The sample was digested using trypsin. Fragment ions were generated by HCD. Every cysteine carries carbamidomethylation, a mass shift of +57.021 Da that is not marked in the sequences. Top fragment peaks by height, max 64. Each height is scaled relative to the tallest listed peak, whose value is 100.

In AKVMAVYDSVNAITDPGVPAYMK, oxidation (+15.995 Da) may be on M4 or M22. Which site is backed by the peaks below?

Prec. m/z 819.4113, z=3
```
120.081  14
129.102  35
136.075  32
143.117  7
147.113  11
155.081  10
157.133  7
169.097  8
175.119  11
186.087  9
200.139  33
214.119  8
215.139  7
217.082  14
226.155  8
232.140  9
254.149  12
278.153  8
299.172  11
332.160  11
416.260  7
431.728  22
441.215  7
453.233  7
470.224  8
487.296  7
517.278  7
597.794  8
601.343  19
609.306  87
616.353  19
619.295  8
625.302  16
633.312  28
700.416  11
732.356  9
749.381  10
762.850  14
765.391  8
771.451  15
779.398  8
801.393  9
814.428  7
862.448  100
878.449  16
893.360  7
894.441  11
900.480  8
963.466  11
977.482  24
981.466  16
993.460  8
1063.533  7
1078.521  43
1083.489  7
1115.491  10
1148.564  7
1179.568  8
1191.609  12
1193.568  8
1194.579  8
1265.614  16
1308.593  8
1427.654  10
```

Assigned site M4: AKVM[Oxidation]AVYDSVNAITDPGVPAYMK. M4, not M22, is consistent with y5 at 609.306, y8 at 862.448 and y10 at 1078.521.

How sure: 99%
Peak assignments: 147.113 [y1], 278.153 [y2], 441.215 [y3], 609.306 [y5], 765.391 [y7], 862.448 [y8], 431.728 [y8²⁺], 977.482 [y9], 1078.521 [y10], 1191.609 [y11], 200.139 [b2], 517.278 [b5], 616.353 [b6], 894.441 [b8], 981.466 [b9], 1194.579 [b11], 597.794 [b11²⁺], 1265.614 [b12], 633.312 [b12²⁺], 129.102 [y1-H2O], 963.466 [b9-H2O], 155.081 [PG internal], 169.097 [PA internal], 186.087 [NA internal], 214.119 [VN internal], 215.139 [IT internal], 217.082 [TD internal], 254.149 [PGV internal], 299.172 [NAI internal], 332.160 [PAY internal], 136.075 [imm Y]